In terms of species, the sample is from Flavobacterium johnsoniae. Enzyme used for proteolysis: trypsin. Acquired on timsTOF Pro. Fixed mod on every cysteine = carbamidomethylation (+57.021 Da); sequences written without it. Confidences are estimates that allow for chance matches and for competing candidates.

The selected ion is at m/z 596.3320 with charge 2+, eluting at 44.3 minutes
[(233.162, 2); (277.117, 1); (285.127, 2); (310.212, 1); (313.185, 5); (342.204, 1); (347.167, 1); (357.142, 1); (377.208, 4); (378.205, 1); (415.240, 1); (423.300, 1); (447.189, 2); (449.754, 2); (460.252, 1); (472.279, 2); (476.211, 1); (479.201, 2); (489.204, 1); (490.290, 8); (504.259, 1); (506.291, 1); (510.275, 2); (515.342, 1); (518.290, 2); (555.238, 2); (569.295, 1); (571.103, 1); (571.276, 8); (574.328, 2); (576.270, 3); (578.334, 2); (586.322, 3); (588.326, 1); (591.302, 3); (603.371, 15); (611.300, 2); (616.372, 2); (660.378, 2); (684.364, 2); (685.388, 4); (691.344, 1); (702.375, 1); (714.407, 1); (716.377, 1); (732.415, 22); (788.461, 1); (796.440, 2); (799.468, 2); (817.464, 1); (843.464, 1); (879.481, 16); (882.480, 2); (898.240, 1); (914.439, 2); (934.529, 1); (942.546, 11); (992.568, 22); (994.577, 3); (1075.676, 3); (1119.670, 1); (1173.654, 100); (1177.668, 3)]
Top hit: QAIFELITEK 50%; QALFELITEK 50%
Measured neutral mass: 1190.649 Da
Annotation for the leading candidate:
  377.208 y3 +TEK
  490.290 y4 +I
  603.371 y5 +L
  732.415 y6 +E
  879.481 y7 +F
  992.568 y8 +I
  313.185 b3 +QAI
  460.252 b4 +F
  702.375 b6 +EL
  472.279 y4-H2O
  714.407 y6-H2O
  684.364 b6-H2O